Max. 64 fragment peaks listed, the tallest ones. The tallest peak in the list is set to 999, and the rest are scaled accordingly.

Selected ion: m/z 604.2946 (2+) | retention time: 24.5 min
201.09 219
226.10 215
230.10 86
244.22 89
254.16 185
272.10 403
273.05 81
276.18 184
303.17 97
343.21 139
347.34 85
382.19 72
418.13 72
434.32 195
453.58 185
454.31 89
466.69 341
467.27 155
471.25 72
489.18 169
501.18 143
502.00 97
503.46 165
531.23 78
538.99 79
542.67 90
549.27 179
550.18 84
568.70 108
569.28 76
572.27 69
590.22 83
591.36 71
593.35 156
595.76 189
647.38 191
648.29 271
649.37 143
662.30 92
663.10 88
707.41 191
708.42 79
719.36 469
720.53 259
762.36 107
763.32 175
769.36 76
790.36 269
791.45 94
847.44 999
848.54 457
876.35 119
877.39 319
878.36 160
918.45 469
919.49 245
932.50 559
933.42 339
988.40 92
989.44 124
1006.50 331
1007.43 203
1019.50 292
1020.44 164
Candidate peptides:
1. STTAGAGIDSAEK - very strong
Formula: C48H82N14O22
Calculated mass: 1206.5728 Da
Mass error: +1.5 ppm
Matched intensity: 52%
Cleavages seen: 10 of 12
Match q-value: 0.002
Neutral mass: 1206.575 Da
Stretches of unproven order: S1-T2, E12-K13
Peak annotations:
y_2	276.18
y_3	347.34
y_4	434.32
y_5	549.27
y_6	662.30
y_7	719.36
y_8	790.36
y_9	847.44
y_10	918.45
y_11	1019.50
b_5	418.13
b_6	489.18
b_11	932.50
y_5-H2O	531.23
b_3-H2O	272.10
b_4-H2O	343.21
b_6-H2O	471.25
y_5 iso1	550.18
y_7 iso1	720.53
y_8 iso1	791.45
y_9 iso1	848.54
y_10 iso1	919.49
b_11 iso1	933.42
y_11 iso1	1020.44

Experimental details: The sample material stems from Arabidopsis thaliana. Sample details: genotype: DCS5 overexpression (YFP tag); treatment: immunoprecipitation bait DCS5 (YFP tag). Protease for the digest: trypsin. Fragmentation was carried out by HCD, with Orbitrap Fusion as the instrument. Fragment tolerance: 0.5 m/z.